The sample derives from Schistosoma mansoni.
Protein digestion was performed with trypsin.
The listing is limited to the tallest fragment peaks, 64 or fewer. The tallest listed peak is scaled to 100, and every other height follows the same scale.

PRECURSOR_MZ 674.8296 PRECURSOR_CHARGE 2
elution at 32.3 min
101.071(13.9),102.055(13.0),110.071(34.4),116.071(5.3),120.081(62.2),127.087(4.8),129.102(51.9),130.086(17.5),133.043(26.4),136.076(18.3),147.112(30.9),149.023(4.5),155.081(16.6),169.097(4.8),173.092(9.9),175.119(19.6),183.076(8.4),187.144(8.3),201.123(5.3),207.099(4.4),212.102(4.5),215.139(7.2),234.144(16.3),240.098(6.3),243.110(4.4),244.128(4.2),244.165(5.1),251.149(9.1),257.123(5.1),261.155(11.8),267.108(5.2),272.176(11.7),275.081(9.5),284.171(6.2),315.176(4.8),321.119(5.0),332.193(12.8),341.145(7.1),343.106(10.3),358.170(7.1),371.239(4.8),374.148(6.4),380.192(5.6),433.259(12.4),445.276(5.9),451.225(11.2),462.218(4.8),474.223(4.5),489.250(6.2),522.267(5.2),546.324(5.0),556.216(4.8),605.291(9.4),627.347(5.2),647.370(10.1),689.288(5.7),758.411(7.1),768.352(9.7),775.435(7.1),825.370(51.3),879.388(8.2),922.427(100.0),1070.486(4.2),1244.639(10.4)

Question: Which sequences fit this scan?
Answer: EAC(cam)NVQTTLANK
ID confidence: 99%

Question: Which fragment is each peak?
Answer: imm(Q) at 101.071 | a1 at 102.055 | y1-H2O at 129.102 | y1-NH3 at 130.086 | imm(C(cam)) at 133.043 | y1 at 147.112 | a2 at 173.092 | b2-H2O at 183.076 | y2-NH3 at 244.128 | y2 at 261.155 | y3 at 332.193 | b3-H2O at 343.106 | y4 at 445.276 | y5 at 546.324 | b5-H2O at 556.216 | y6 at 647.370 | y7 at 775.435 | b10-H2O at 1070.486

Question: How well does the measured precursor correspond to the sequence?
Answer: m/z (calc) = 674.8299; error = -0.5 ppm.

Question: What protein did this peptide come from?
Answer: Nebula, putative (G4M1T0), residues 7 to 18.